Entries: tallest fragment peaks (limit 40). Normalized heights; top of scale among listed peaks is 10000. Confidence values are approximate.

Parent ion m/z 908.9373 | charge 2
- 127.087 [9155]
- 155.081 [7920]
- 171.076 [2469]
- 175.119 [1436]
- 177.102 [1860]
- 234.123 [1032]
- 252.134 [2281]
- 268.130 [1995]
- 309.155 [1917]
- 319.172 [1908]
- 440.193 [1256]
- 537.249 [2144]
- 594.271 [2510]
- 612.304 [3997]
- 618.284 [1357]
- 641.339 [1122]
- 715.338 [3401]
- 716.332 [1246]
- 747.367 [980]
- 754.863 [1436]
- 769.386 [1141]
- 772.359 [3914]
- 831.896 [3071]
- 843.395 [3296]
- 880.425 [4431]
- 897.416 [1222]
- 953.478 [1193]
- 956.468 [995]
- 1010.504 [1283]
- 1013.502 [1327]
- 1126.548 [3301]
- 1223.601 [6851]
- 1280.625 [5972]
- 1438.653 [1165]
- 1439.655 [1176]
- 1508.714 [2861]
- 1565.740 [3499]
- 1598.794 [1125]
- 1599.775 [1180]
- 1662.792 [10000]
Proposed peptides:
1. GPPGPMGPP(ox)GLAGPP(ox)GESGR, probability 0.75
2. something unlisted, probability 0.25
Neutral mass: 1815.860 Da
Fragment matches: 175.119 is y1; 319.172 is y3; 618.284 is y6; 715.338 is y7; 772.359 is y8; 843.395 is y9; 1013.502 is y11; 1126.548 is y12; 1223.601 is y13; 612.304 is y13 2+; 1280.625 is y14; 1508.714 is y16; 754.863 is y16 2+; 1565.740 is y17; 1662.792 is y18; 831.896 is y18 2+; 880.425 is y19 2+; 155.081 is b2; 252.134 is b3; 309.155 is b4; 537.249 is b6; 594.271 is b7; 234.123 is b3-H2O; 127.087 is a2; 171.076 is internal P(ox)G; 268.130 is internal GPP(ox)

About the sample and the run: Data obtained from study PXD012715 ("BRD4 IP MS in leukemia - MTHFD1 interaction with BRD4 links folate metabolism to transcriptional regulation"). Species sampled: Homo sapiens. Recorded for this sample: material: nuclear extract of leukemia cells; treatment: IgG control pull-down; extract: BRD4 immunopurification, on-bead digest. Protein cleavage by trypsin. Instrument used: Q Exactive. Fragmentation used: HCD.